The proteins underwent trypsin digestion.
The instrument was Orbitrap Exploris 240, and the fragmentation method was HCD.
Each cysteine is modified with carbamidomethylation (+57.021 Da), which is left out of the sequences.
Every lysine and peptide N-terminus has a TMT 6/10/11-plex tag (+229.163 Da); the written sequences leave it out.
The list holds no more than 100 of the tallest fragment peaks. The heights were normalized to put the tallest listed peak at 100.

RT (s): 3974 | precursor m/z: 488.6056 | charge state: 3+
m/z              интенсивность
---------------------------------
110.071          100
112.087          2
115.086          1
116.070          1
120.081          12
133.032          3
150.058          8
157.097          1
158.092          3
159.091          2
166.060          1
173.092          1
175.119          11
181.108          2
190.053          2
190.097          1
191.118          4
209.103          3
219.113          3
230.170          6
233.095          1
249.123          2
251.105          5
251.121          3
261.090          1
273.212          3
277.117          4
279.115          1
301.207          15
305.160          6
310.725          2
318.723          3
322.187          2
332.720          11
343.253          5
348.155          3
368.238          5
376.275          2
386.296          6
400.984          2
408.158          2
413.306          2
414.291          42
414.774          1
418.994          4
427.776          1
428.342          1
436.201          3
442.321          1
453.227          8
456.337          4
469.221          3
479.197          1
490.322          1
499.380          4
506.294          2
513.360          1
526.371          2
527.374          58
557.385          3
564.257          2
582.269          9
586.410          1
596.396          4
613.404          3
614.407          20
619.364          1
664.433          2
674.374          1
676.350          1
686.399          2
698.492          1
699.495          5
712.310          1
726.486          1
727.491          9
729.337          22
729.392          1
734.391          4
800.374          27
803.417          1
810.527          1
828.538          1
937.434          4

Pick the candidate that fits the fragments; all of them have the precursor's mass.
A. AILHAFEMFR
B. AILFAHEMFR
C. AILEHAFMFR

AILHAFEMFR, option A. The counts of b and y ions that match are 15 for A, 10 for B and 9 for C.

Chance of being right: 99%
Labelled peaks: 110.071 (imm(H)), 527.374 (b3), 414.291 (b2), 800.374 (y6), 729.337 (y5), 301.207 (b1), 120.081 (imm(F)), 332.720 (b4++), 175.119 (y1), 582.269 (y4), 453.227 (y3), 386.296 (a2), 230.170 (whole tag), 305.160 (y2-NH3), 368.238 (b5++), 499.380 (a3), 937.434 (y7), 191.118 (internal-AF-CO), 277.117 (internal-FE), 219.113 (internal-AF), 348.155 (internal-AFE), 251.121 (internal-MF-CO), 273.212 (a1), 436.201 (y3-NH3), 469.221 (y7++), 209.103 (internal-HA), 158.092 (y1-NH3), 181.108 (internal-HA-CO), 322.187 (y2), 506.294 (b7++), 664.433 (b4), 408.158 (internal-FEM), 564.257 (y4-H2O), 249.123 (internal-FE-CO), 112.087 (imm(R-NH3)), 233.095 (internal-EM-CO), 261.090 (internal-EM), 712.310 (y5-NH3), 479.197 (internal-AFEM), 279.115 (internal-MF)